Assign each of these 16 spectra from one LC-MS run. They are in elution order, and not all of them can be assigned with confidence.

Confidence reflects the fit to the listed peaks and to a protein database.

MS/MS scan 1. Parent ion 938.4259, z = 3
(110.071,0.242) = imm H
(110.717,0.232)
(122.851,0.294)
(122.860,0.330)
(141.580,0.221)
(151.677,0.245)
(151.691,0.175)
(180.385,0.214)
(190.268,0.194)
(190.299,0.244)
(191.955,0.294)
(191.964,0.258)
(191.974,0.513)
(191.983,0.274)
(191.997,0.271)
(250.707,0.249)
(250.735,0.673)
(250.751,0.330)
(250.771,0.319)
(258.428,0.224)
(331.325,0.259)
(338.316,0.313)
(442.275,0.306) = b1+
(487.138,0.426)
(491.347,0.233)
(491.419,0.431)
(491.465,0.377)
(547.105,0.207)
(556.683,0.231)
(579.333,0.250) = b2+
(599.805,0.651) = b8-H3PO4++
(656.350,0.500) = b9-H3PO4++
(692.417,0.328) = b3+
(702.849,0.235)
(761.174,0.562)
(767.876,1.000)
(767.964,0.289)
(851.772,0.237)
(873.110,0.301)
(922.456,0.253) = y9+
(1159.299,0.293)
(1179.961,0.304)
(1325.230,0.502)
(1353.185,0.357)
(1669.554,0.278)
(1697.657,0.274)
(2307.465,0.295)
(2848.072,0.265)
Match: [TMTpro]-HHLHNADS[Phospho]ISS[Phospho]IDSTSNTGSIR (50%) / [TMTpro]-HHLHNADS[Phospho]IS[Phospho]SIDSTSNTGSIR (35%)
These differ only in where the modification sits.

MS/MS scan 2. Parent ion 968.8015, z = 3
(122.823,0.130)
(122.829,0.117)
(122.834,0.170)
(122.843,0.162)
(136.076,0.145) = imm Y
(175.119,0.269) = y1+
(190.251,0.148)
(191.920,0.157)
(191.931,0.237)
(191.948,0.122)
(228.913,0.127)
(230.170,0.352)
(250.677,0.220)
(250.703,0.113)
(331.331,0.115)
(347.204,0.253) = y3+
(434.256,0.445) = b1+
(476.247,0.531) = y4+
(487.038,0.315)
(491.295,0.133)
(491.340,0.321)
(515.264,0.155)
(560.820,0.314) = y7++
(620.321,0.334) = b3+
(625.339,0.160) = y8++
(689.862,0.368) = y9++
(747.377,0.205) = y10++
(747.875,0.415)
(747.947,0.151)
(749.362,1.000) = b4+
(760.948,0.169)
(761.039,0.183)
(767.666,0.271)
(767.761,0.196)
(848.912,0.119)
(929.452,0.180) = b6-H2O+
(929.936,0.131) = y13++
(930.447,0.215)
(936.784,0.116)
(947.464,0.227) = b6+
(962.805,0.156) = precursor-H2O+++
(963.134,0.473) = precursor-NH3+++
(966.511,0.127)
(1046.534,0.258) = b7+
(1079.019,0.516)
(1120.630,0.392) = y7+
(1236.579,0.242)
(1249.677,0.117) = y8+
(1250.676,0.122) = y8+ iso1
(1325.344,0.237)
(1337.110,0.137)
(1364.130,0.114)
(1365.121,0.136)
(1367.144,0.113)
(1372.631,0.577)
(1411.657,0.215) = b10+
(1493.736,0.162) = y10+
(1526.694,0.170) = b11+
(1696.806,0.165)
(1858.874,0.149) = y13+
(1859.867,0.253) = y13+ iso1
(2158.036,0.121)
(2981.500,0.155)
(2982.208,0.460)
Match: [TMTpro]-EGEEPTVYSDDEEPK[TMTpro]DETAR (99%)
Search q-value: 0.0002 | Taxon: Mus musculus

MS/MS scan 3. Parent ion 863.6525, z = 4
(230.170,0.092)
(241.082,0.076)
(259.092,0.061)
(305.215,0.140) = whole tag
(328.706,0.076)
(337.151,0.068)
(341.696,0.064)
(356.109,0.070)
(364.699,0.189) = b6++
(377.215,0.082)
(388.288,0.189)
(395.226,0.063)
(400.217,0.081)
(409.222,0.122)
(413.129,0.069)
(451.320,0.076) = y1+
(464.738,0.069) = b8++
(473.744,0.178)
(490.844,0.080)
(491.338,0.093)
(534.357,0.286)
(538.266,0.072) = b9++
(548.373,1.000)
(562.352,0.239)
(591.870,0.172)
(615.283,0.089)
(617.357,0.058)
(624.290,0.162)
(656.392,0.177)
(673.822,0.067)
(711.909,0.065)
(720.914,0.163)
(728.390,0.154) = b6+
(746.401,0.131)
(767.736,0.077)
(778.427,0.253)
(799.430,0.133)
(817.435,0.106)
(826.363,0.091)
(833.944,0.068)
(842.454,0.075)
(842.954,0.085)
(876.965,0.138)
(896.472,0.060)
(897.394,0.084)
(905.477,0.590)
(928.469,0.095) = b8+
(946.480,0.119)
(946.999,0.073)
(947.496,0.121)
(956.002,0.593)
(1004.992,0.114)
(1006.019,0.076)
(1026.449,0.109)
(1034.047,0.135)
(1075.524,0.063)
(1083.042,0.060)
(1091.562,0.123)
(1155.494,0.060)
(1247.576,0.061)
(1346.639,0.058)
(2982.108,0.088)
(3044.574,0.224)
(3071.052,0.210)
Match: [Acetyl]-SDLRITEAFLY[Phospho]MDY[Phospho]LC[Carbamidomethyl]FRALC[Carbamidomethyl]C[Carbamidomethyl]K[TMTpro] (45%)

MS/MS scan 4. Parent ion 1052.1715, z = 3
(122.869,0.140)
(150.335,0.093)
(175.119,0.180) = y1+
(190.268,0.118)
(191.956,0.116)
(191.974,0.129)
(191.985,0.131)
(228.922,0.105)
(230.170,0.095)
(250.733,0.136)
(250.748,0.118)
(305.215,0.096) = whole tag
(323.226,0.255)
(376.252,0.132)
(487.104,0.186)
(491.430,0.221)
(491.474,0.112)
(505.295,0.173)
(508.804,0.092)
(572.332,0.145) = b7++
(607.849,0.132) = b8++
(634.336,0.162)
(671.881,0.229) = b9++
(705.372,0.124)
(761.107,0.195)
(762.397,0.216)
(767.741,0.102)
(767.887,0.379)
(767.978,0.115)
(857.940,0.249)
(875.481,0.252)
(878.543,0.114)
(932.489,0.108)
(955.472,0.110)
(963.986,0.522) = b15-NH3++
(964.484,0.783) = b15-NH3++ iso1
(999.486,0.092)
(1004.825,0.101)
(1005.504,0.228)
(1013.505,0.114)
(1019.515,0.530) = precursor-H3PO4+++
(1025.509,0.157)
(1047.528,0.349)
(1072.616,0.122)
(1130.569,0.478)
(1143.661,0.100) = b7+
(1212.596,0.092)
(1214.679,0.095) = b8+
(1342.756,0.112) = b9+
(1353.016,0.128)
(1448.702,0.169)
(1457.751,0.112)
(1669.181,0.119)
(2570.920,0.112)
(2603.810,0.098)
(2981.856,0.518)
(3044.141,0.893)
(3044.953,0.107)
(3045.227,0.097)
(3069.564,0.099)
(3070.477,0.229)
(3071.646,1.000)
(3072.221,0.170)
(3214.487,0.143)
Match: [TMTpro]-GSRYYVLAQGGMQVEPY[Phospho]YPRS[Phospho]LR (30%) / [TMTpro]-GSRYYVLAQGGMQVEPYY[Phospho]PRS[Phospho]LR (25%)
These differ only in where the modification sits.

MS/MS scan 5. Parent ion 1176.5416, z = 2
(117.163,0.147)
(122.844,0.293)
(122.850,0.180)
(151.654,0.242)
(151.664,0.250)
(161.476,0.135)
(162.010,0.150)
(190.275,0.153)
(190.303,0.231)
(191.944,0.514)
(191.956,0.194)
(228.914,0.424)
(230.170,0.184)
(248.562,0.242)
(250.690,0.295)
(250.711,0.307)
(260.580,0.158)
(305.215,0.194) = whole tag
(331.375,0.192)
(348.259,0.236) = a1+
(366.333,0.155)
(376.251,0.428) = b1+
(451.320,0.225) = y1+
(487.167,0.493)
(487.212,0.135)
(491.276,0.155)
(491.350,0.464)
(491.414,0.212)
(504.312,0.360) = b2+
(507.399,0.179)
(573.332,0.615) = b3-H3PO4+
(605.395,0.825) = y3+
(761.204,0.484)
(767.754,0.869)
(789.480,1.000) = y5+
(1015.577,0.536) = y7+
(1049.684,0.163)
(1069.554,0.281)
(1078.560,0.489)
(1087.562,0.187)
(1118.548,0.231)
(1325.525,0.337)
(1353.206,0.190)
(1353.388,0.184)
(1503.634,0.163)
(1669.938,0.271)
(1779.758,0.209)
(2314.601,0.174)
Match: [TMTpro]-AQS[Phospho]PSS[Phospho]GEEPEPSPGK[TMTpro] (45%) / [TMTpro]-AQS[Phospho]PS[Phospho]SGEEPEPSPGK[TMTpro] (40%)
These differ only in where the modification sits.
Taxon: Mus musculus

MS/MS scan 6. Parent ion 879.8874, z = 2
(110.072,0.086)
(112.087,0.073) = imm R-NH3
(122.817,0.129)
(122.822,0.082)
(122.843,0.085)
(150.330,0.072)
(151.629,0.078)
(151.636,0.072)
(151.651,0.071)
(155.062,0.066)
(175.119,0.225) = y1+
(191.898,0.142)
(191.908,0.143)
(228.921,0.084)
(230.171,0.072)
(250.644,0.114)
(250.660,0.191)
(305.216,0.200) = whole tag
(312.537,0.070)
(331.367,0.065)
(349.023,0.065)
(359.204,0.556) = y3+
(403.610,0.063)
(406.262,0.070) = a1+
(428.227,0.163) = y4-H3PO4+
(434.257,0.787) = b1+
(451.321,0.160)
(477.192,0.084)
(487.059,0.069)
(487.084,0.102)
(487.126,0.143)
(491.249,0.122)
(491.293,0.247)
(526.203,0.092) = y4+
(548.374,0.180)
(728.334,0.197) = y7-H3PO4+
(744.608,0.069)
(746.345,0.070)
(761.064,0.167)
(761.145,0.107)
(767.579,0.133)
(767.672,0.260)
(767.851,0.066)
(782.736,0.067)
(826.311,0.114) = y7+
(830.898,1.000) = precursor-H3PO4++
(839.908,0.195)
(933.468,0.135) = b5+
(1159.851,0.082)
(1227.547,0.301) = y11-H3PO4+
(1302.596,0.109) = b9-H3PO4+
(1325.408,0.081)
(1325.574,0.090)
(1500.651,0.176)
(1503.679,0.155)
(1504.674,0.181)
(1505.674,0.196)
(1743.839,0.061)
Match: [TMTpro]-EPWTDANDS[Phospho]PSR (85%)
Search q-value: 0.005 | Taxon: Mus musculus

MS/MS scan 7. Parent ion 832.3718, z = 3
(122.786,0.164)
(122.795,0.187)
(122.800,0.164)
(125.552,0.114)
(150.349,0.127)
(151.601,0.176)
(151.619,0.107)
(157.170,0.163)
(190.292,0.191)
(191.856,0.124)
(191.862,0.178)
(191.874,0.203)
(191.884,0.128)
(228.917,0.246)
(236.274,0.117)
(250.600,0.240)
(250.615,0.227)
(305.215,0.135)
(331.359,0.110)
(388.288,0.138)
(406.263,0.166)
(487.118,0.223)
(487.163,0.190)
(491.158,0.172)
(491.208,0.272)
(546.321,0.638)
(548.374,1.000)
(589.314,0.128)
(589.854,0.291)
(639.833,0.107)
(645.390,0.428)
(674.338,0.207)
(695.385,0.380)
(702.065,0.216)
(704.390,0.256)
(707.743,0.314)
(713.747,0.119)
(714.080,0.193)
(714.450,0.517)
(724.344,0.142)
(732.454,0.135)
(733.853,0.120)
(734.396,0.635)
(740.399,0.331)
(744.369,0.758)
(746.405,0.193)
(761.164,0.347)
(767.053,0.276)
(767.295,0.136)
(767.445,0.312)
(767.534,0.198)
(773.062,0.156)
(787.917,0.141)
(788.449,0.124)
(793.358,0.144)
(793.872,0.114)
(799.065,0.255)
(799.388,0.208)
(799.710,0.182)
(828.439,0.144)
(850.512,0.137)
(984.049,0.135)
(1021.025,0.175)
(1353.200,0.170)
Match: no confident match

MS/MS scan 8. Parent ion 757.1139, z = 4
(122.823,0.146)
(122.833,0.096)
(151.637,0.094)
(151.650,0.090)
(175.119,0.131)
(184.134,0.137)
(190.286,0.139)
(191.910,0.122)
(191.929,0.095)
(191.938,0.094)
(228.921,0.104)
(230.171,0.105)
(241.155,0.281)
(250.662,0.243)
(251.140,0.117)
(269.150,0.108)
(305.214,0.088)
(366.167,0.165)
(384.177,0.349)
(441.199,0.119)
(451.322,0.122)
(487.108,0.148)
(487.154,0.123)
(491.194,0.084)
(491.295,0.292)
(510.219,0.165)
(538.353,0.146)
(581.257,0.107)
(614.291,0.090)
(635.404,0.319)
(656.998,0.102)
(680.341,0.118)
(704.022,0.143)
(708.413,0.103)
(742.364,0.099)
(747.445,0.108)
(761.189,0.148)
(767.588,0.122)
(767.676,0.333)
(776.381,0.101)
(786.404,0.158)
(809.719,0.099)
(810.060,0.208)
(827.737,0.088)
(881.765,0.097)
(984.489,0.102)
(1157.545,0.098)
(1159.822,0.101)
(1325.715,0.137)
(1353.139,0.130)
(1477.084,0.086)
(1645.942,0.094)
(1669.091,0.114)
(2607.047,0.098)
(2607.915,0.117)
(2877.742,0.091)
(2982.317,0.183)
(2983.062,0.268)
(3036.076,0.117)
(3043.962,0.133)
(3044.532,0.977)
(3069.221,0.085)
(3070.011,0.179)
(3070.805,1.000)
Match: no confident match

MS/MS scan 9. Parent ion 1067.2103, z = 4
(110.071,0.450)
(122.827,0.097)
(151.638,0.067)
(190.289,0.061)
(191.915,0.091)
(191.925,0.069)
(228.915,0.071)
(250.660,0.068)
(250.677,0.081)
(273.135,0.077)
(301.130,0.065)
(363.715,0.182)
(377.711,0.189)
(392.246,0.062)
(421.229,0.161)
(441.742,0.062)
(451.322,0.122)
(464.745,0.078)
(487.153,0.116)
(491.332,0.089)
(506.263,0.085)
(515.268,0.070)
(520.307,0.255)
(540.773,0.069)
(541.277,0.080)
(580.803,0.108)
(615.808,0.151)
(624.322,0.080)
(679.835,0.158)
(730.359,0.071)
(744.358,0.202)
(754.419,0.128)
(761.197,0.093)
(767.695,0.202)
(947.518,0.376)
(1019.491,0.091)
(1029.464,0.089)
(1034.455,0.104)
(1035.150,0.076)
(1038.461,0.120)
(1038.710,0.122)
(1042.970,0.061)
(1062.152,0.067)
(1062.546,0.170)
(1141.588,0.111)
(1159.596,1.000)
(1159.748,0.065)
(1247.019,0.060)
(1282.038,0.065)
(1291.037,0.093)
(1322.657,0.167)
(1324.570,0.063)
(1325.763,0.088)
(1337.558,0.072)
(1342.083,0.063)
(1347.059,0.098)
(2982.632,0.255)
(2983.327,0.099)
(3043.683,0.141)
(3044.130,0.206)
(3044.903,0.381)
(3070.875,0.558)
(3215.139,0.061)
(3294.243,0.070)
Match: no confident match

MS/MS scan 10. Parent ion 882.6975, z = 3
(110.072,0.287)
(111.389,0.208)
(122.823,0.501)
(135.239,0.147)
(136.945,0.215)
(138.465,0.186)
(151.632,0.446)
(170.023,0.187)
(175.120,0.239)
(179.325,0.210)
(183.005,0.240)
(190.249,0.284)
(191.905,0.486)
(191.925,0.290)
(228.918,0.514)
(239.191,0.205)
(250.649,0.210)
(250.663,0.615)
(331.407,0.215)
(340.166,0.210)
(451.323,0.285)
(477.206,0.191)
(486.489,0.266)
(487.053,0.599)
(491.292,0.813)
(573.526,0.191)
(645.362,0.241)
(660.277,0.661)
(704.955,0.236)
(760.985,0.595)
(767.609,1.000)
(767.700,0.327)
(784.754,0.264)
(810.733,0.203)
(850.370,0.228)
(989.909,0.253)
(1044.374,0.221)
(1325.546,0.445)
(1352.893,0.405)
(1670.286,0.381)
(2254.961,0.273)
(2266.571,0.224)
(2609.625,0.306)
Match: not identified

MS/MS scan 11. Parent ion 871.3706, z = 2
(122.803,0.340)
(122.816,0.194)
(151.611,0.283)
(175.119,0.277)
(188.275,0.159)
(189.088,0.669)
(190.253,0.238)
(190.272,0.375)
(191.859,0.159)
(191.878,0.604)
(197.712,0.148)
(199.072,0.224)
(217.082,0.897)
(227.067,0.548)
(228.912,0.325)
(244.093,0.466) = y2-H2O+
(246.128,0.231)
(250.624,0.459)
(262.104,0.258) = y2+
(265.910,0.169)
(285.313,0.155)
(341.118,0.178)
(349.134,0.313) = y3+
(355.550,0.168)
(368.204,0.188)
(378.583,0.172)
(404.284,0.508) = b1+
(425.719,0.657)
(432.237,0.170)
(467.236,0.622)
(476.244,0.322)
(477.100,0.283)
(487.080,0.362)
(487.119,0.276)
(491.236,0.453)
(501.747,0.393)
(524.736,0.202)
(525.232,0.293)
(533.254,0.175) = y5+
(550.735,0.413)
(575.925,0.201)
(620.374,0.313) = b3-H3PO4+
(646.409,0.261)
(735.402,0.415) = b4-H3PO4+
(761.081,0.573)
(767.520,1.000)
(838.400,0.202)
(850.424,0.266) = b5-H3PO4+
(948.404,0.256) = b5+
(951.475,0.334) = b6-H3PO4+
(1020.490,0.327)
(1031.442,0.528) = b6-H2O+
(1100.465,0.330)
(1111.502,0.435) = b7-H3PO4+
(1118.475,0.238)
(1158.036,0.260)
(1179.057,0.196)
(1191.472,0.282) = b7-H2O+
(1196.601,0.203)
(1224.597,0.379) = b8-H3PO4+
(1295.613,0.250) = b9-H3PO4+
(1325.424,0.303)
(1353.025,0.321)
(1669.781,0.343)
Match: [TMTpro]-VS[Phospho]FDDTC[Carbamidomethyl]LASEN (99%)
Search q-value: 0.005 | Taxon: Mus musculus

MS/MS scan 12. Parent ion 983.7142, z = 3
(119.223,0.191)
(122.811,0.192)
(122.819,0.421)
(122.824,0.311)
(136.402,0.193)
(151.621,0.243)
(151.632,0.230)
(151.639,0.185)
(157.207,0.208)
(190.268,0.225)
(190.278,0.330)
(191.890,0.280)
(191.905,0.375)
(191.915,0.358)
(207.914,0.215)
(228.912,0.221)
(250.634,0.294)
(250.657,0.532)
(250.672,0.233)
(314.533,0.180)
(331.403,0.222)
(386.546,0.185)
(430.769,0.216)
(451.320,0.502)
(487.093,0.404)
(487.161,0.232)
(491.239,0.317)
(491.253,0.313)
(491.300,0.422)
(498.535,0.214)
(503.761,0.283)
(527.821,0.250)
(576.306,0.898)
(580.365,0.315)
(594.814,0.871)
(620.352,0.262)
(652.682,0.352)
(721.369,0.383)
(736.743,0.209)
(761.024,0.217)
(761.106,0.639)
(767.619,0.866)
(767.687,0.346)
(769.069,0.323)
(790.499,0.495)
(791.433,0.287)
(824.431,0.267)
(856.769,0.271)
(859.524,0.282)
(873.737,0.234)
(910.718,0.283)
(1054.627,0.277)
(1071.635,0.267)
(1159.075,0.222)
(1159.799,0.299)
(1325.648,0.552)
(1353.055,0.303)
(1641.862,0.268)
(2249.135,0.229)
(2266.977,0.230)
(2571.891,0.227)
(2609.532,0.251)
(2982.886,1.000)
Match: unknown

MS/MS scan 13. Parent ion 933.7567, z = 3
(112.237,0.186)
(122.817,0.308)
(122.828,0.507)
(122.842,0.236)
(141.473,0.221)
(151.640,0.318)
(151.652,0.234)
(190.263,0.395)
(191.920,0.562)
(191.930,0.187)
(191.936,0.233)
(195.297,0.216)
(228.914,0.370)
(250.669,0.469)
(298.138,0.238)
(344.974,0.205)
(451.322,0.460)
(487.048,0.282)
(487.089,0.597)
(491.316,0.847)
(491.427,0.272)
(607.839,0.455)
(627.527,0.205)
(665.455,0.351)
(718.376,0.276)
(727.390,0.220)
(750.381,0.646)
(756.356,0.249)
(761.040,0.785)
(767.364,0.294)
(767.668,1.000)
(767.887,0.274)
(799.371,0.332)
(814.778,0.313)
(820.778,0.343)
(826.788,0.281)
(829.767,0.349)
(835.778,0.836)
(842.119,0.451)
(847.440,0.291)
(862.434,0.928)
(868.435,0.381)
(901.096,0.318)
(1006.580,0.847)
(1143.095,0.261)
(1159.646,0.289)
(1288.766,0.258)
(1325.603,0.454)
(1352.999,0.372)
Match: not identified

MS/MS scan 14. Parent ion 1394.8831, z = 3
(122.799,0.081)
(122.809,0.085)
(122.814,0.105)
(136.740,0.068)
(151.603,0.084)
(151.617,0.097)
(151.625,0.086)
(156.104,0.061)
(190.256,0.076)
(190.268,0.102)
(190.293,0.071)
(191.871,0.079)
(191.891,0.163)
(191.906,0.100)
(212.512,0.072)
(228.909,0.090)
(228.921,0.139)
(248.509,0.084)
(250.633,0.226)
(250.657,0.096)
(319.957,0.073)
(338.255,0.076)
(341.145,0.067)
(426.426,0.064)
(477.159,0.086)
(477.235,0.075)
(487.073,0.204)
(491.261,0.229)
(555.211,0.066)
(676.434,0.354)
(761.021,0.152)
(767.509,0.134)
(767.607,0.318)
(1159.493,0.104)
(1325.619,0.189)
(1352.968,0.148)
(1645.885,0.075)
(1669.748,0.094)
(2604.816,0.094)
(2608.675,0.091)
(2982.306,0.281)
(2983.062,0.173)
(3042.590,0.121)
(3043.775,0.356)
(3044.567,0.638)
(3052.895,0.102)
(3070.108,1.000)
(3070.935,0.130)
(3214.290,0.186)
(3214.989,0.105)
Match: not identified

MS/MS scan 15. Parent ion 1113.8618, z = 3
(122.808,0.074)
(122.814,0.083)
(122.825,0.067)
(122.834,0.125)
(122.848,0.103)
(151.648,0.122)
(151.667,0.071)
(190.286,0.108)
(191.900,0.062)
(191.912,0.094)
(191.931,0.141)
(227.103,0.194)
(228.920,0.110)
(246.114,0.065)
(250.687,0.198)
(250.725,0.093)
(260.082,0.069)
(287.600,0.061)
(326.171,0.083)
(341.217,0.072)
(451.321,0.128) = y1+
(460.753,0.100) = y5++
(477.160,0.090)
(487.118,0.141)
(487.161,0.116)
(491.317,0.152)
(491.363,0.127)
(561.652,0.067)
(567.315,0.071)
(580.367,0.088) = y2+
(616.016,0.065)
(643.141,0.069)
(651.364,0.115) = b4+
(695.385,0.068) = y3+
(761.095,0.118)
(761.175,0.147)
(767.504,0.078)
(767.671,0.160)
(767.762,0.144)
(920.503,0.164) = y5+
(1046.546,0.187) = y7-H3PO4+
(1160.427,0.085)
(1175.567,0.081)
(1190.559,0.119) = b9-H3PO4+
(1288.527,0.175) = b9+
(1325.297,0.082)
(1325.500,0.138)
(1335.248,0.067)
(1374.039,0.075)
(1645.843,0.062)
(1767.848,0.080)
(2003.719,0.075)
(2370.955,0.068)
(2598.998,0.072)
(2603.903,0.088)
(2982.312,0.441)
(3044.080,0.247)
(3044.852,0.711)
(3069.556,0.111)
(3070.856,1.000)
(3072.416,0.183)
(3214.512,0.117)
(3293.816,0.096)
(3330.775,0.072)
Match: [TMTpro]-TTGSPS[Phospho]DEEPEVLQVLEGS[Phospho]PQDEK[TMTpro] (85%)
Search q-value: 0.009 | Taxon: Mus musculus

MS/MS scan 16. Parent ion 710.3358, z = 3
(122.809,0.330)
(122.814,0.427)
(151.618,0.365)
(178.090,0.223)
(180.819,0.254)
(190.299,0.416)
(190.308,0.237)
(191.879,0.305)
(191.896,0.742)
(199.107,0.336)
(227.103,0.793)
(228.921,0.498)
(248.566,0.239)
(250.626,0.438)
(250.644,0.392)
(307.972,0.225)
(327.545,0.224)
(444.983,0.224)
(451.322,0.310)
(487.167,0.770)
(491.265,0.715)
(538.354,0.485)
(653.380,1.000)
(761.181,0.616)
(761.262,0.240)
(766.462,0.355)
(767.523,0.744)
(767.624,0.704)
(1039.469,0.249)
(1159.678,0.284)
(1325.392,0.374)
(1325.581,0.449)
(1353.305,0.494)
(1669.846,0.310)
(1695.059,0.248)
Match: none found

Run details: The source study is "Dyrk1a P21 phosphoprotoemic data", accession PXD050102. The sample material stems from Mus musculus. Experimental condition: material: whole brain; time: postnatal day 21; extract: phosphopeptide immunoaffinity enrichment. Protein digestion was performed with trypsin. Fragmentation by HCD; spectra measured on Orbitrap Fusion.